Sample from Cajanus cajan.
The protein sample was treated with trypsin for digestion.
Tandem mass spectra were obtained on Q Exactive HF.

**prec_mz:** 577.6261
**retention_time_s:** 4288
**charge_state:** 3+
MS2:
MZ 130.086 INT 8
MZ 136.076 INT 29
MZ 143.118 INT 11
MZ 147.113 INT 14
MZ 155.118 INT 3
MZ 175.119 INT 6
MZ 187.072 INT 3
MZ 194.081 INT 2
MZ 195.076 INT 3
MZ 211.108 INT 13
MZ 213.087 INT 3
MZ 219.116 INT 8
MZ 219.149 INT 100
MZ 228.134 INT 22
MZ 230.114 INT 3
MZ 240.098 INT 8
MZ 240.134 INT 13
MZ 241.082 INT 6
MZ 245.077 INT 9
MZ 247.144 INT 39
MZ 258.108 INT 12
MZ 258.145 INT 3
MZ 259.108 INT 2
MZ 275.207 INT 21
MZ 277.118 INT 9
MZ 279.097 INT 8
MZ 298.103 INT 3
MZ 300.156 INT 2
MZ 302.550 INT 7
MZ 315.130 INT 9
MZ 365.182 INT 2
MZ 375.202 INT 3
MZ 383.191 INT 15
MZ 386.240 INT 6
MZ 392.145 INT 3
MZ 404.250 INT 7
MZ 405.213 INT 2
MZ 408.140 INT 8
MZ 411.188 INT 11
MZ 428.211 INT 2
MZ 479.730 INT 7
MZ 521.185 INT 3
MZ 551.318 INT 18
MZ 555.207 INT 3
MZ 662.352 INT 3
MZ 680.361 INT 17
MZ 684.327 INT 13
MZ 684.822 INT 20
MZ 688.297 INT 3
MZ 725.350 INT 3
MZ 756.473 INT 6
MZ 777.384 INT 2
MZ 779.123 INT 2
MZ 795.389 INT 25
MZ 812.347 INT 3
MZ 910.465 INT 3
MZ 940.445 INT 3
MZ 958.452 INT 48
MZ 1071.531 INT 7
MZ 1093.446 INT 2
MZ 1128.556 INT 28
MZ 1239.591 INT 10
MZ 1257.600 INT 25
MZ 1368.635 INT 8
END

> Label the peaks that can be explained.
147.113 y1 +K
275.207 y2 +K
404.250 y3 +E
551.318 y4 +F
680.361 y5 +E
795.389 y6 +D
958.452 y7 +Y
479.730 y7²⁺
1071.531 y8 +I
1128.556 y9 +G
1257.600 y10 +E
247.144 b2 +VF
130.086 y1-NH3
386.240 y3-H2O
662.352 y5-H2O
777.384 y6-H2O
940.445 y7-H2O
1239.591 y10-H2O
1368.635 y11-NH3
684.327 y11-H2O²⁺
684.822 y11-NH3²⁺
219.149 a2
187.072 EG internal
228.134 VQ internal
230.114 QE-CO internal
240.098 QE-H2O internal
240.134 EK-H2O internal
245.077 DE internal
258.108 QE internal
258.145 EK internal
259.108 EF-H2O internal
277.118 EF internal
279.097 YD internal
300.156 EGI internal
315.130 QEG internal
375.202 FVQ internal
392.145 DEF internal
405.213 FEK internal
408.140 YDE internal
428.211 QEGI internal
521.185 DEFE internal
555.207 YDEF internal
136.076 immonium Y

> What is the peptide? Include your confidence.
VFVQEGIYDEFEKK
Assignment confidence: 0.99